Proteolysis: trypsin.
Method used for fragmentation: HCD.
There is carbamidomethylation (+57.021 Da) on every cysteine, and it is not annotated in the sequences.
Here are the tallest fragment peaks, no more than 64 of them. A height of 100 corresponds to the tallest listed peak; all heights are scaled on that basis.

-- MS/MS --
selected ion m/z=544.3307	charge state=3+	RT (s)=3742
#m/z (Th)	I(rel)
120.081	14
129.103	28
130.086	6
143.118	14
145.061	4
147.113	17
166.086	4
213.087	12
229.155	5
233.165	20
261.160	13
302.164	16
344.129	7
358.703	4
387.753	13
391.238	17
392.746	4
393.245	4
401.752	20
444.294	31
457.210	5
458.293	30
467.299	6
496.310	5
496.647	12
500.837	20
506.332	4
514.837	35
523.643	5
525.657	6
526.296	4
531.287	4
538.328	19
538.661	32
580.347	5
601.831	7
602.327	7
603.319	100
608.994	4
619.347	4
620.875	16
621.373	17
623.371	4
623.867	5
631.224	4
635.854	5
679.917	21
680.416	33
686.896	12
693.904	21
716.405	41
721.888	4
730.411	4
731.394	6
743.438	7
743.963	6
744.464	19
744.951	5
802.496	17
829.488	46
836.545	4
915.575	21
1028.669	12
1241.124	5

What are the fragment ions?
120.081 → immonium F
129.103 → y1-H2O
130.086 → y1-NH3
145.061 → b2
147.113 → y1
213.087 → int(PD)
233.165 → int(FL-CO)
261.160 → int(FL)
302.164 → y5²⁺
344.129 → int(PDM)
358.703 → y6²⁺
391.238 → y3
392.746 → b7-H2O²⁺
401.752 → b7²⁺
457.210 → int(LPDM)
458.293 → b8²⁺
496.310 → y12³⁺
514.837 → b9²⁺
538.328 → precursor-H2O³⁺
538.661 → precursor-NH3³⁺
603.319 → y5
620.875 → b11²⁺
621.373 → b11²⁺ M+1
623.371 → y10²⁺
679.917 → y11²⁺
680.416 → y11²⁺ M+1
716.405 → y6
743.963 → y12²⁺
802.496 → b7
829.488 → y7
915.575 → b8
1028.669 → b9

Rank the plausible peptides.
GSKIRFLILPDMLK (99%)